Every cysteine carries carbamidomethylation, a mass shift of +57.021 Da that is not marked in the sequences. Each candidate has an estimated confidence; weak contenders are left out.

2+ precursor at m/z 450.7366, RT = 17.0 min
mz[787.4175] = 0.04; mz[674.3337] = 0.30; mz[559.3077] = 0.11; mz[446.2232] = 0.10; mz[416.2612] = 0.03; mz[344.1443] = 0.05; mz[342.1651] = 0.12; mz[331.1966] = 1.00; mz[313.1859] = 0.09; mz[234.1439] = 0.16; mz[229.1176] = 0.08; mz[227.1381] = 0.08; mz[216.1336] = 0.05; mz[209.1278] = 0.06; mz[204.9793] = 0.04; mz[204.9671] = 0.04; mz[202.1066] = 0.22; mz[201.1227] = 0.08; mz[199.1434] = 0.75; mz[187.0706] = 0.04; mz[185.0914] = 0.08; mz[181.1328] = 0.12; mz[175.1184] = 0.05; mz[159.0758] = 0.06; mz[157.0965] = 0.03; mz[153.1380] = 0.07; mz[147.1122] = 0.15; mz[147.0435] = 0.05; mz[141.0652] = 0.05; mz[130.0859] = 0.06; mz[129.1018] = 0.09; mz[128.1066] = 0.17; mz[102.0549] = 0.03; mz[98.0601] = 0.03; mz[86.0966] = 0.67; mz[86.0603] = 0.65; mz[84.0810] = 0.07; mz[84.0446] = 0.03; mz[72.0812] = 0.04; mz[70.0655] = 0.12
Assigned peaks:
331.20,y3
199.14,a2
86.10,Imm-L/I
86.06,a1
674.33,y6
234.14,y2
147.11,y1
342.17,b3
70.07,Imm-P
559.31,y5
446.22,y4
129.10,y1-H2O
313.19,y3-H2O
201.12,int. LD-CO
229.12,int. LD
185.09,int. PS
227.14,b2
84.08,Imm-K-NH3
209.13,b2-H2O
130.09,y1-NH3
216.13,y2-H2O
344.14,int. DLD
787.42,y7
157.10,int. PS-CO
Best candidate: (+42.01)-ALDLDPSK, 0.90
Mods: acetylation on the N-terminus; Chemical formula: C39H65N9O15; Calculated monoisotopic mass: 899.4600 Da; Error: -1.5 ppm; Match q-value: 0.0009; Protein match: 3-ketoacyl-CoA thiolase, mitochondrial (Acaa2, Q8BWT1); Taxon: Mus musculus; Observed mass: 899.459 Da; Residues the ladder does not order: none

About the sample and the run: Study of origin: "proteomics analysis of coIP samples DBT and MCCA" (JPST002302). organism=Mus musculus. Sample conditions: treatment: anti-MCCA antibody pull-down. The digestion used trypsin. The peptide ions were fragmented by HCD; the mass spectrometer was Q Exactive.